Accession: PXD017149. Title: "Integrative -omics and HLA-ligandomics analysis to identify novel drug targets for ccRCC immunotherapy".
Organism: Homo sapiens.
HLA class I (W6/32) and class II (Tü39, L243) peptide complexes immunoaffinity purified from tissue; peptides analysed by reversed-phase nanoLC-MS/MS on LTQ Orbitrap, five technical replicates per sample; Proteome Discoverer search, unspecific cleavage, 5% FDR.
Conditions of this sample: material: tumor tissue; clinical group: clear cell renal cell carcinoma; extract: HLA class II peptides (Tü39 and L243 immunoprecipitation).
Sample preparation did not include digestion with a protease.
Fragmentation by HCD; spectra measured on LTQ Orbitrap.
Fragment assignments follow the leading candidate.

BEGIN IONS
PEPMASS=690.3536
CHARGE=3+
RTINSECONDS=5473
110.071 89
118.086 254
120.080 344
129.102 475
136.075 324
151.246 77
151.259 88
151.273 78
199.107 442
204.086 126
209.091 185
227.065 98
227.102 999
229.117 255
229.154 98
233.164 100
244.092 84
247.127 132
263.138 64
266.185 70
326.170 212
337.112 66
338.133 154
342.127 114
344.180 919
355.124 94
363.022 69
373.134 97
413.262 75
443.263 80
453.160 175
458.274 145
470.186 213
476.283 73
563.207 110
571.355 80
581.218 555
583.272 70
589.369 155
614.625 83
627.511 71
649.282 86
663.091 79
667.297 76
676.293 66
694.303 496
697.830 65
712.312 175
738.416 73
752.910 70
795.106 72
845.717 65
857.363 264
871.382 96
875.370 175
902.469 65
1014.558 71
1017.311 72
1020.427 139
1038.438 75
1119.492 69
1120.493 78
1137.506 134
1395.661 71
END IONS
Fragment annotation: {"y1": 118.09, "F immonium": 120.08, "Y immonium": 136.08, "a2": 199.11, "b2-H2O": 209.09, "b2": 227.10, "y2-H2O": 229.12, "internal-DQ": 244.09, "y2": 247.13, "internal-YV": 263.14, "y3-H2O": 326.17, "b3-H2O": 338.13, "internal-PED": 342.13, "y3": 344.18, "internal-EDQ-H2O": 355.12, "internal-EDQ": 373.13, "b4-H2O": 453.16, "internal-PEDQ": 470.19, "internal-KFLS": 476.28, "b5-H2O": 581.22, "internal-PEDQL": 583.27, "b6-H2O": 694.30, "b11-H2O 2+": 697.83, "b6": 712.31, "b7-H2O": 857.36, "b7": 875.37, "b8-H2O": 1020.43, "b8": 1038.44, "b9-H2O": 1119.49, "b9-H2O 13C": 1120.49, "b9": 1137.51}
Suggested sequence: EPEDQLYYVKFLSLPEV [high, 99%]
Chemical formula: C98H145N19O30
Theoretical neutral mass: 2068.0405 Da
Cleavages seen: 8 of 16
Protein's organism: Homo sapiens
Observed mass: 2068.039 Da
Order not shown by the fragments: E1-P2, E3-L6, K10-L14